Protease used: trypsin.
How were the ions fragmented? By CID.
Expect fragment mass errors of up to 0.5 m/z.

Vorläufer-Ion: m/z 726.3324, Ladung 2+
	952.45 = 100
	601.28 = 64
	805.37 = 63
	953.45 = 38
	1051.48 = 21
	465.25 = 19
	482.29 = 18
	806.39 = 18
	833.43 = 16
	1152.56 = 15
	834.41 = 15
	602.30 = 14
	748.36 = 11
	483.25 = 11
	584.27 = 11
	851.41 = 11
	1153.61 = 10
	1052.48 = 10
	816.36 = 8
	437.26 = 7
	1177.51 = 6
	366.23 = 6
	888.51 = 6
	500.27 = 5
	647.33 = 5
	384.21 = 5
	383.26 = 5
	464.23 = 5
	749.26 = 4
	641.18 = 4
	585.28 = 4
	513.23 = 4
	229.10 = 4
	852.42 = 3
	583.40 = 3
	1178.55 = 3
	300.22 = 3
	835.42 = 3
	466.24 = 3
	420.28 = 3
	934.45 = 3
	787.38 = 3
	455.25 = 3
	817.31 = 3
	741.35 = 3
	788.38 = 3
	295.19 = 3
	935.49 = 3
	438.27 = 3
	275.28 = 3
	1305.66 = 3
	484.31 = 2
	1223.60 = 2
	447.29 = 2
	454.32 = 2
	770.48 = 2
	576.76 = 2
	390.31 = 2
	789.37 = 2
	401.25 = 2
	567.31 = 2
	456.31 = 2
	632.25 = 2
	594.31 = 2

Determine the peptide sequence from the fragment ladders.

Charge 2+ and m/z 726.3324 put the neutral mass of the precursor at 1450.650 Da.

y series from the C-terminal end, starting value H2O + H+ (19.018):
y2 275.28: +256.26 = perhaps K/Q + K/Q
y3 390.31: +115.03 = D
y5 601.28: +210.97 = maybe N + P; order not shown
y6 748.36: +147.08 = perhaps F, or M(+15.99)
y7 805.37: +57.01 = G
y8 952.45: +147.08 = F
y9 1051.48: +99.03 = V
y10 1152.56: +101.08 = T
y11 1223.60: +71.04 = A
The last y ion falls 228.06 short of MH+, which corresponds to maybe D + L/I, or E + V, or M + P, or N + N; order not shown

b ions read from the N-terminal end; the starting point is a proton (1.007):
b 229.10: +228.09 = maybe D + L/I, or E + V, or M + P, or N + N; order not shown
b 300.22: +71.12 = A
b 401.25: +101.03 = T
b 500.27: +99.02 = V
b 647.33: +147.06 = F
b 851.41: +204.08 = maybe F + G, or G + M(+15.99); order not shown
b 1177.51: +326.10 = perhaps Y + Y
b 1305.66: +128.15 = K/Q
Step from the last b ion to MH+ less water: 127.99 = K/Q

These singly charged ions give only part of the sequence: [228.09]ATVFG[147.08][210.97]D(K/Q)(K/Q).

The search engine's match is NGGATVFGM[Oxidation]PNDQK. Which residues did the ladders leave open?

228.09: NGG, 228.086 by calculation
147.08: M[Oxidation], 147.035 by calculation
210.97: PN, 211.096 by calculation
Peptide mass: 1450.651 Da (calculated).

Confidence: 99%
Assigned peaks: y8 952.45 | y5 601.28 | y7 805.37 | y8 isotope 953.45 | y9 1051.48 | b6-H2O 482.29 | y7 isotope 806.39 | b9-H2O 833.43 | y10 1152.56 | y5 isotope 602.30 | y6 748.36 | y5-NH3 584.27 | b9 851.41 | y10 isotope 1153.61 | y9 isotope 1052.48 | b12 1177.51 | b6 500.27 | b7 647.33 | b5-NH3 384.21 | b5-H2O 383.26 | y6 isotope 749.26 | y5-NH3 isotope 585.28 | b3 229.10 | b9 isotope 852.42 | y5-H2O 583.40 | b12 isotope 1178.55 | b4 300.22 | y8-H2O 934.45 | y7-H2O 787.38 | y2 275.28 | b13 1305.66 | y11 1223.60 | y10++ 576.76 | y3 390.31 | b5 401.25